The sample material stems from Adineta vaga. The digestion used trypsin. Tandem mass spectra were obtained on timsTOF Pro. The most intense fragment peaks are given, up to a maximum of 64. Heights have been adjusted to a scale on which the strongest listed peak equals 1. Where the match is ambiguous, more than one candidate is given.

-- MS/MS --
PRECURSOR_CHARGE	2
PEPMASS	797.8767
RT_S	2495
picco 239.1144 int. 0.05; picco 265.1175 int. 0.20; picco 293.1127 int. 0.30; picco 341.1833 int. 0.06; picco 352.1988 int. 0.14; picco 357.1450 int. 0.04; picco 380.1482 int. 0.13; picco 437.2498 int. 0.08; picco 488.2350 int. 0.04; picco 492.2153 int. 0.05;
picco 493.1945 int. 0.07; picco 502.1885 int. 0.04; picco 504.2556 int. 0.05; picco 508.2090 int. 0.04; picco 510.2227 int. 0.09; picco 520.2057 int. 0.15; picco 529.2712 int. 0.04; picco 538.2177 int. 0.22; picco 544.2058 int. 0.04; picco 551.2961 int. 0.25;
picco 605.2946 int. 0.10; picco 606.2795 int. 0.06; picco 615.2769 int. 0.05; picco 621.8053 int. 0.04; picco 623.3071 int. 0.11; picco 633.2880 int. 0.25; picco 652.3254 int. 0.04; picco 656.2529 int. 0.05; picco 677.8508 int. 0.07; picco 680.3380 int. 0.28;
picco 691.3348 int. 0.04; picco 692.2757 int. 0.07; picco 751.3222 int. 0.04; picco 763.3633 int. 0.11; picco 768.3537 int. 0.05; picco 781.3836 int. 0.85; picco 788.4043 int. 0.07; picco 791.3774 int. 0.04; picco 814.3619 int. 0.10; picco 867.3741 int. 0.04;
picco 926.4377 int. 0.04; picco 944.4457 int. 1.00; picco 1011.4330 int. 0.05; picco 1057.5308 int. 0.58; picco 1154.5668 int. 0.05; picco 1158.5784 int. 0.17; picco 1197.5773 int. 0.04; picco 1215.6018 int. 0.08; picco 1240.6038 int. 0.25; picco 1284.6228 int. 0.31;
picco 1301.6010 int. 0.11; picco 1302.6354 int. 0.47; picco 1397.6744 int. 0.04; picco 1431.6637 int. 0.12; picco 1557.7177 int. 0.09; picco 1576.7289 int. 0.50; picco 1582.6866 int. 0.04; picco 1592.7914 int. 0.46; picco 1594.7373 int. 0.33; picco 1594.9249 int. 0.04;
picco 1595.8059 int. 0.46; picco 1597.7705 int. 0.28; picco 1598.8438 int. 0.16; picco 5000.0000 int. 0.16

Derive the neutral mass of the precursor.
Using (m/z − 1.00728) × 2, the mass is 1593.739 Da.

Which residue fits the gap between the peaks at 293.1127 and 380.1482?
Gap 87.0355: serine (S), residue mass 87.0320.

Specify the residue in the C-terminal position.
That is arginine (R).

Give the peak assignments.
  437.2498 y3 +YVR
  551.2961 y4 +N
  680.3380 y5 +E
  781.3836 y6 +T
  944.4457 y7 +Y
  1057.5308 y8 +L
  529.2712 y8 2+
  1158.5784 y9 +T
  1215.6018 y10 +G
  1302.6354 y11 +S
  1431.6637 y12 +E
  293.1127 b2 +YE
  380.1482 b3 +S
  538.2177 b5 +GT
  814.3619 b7 +LY
  763.3633 y6-H2O
  926.4377 y7-H2O
  1197.5773 y10-H2O
  1284.6228 y11-H2O
  520.2057 b5-H2O
  633.2880 b6-H2O
  265.1175 a2
  510.2227 a5
  1594.7373 p

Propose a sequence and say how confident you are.
YESGTLYTENYVR
P(correct): 99%

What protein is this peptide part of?
E3 UFM1-protein ligase 1 homolog (EDS130_LOCUS8840, A0A813YBW1, Adineta ricciae), residues 172 to 184; it is shared, with other genes numbering 1.

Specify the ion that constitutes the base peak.
Peak m/z 944.4457 -> y7: the last 7 residues (YTENYVR), charge 1+.

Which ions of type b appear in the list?
b2, b3, b5 and b7.

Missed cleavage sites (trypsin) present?
The peptide contains none.